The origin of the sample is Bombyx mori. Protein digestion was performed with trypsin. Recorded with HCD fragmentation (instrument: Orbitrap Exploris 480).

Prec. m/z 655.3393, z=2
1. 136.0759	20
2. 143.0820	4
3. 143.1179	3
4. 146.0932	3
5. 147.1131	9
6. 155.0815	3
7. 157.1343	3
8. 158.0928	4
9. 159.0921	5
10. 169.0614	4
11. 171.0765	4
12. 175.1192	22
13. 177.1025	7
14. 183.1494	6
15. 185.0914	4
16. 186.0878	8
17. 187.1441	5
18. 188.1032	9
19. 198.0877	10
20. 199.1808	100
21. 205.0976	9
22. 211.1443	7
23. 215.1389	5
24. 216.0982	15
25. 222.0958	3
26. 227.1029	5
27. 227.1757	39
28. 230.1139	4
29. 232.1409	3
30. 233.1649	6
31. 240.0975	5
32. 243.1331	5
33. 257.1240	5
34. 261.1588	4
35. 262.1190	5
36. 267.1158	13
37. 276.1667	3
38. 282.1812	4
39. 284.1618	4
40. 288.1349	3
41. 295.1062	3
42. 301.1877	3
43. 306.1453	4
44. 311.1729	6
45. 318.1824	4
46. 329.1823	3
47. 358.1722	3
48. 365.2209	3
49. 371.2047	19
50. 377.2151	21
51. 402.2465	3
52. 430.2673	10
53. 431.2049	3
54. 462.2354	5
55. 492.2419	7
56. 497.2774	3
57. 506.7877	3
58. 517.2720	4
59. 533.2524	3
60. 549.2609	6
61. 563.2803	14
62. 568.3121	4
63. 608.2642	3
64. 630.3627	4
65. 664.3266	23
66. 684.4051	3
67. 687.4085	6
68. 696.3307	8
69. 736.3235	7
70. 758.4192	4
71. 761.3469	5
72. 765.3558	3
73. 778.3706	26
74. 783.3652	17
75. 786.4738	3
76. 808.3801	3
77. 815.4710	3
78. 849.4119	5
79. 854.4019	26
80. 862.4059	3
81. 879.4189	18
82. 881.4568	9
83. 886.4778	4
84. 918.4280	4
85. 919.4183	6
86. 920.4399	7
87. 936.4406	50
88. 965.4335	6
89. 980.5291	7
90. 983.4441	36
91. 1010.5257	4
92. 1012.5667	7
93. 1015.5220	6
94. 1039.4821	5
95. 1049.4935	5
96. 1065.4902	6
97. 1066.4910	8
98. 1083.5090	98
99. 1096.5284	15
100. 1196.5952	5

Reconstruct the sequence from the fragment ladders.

The precursor at m/z 655.3393 with charge 2+ has a neutral mass of 1308.664 Da.

For the y series, read from the C-terminus and start from water plus a proton (19.018):
y1 175.1192: +156.1014 = R
y2 276.1667: +101.0475 = T
y3 377.2151: +101.0484 = T
y4 492.2419: +115.0268 = D
y5 563.2803: +71.0384 = A
y6 664.3266: +101.0463 = T
y7 778.3706: +114.0440 = N
y8 879.4189: +101.0483 = T
y9 936.4406: +57.0217 = G
y10 1083.5090: +147.0684 = F
y11 1196.5952: +113.0862 = L/I
Last y ion to whole peptide (MH+): 113.08 = L/I

Peptide match IIFGTNTADTTR; calc. mass 1308.667 Da. These steps cannot tell L from I.

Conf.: near certain
Fragment annotation:
158.0928 → y1-NH3
175.1192 → y1
177.1025 → internal FG-CO
199.1808 → a2
205.0976 → internal FG
227.1757 → b2
233.1649 → internal IF-CO
261.1588 → internal IF
276.1667 → y2
288.1349 → internal FGT-H2O
306.1453 → internal FGT
318.1824 → internal IFG
377.2151 → y3
431.2049 → y8-H2O^2+
492.2419 → y4
533.2524 → y10-H2O^2+
563.2803 → y5
664.3266 → y6
761.3469 → y7-NH3
778.3706 → y7
879.4189 → y8
918.4280 → y9-H2O
919.4183 → y9-NH3
936.4406 → y9
1065.4902 → y10-H2O
1066.4910 → y10-NH3
1083.5090 → y10
1196.5952 → y11
Probably mixed in: NTIEASFSSAER, 2+, precursor 656.31. Ions: b2 216.0982, b3 329.1823, y4 462.2354, y5 549.2609, y6 696.3307, y7 783.3652, y8 854.4019, y9 983.4441, y10 1096.5284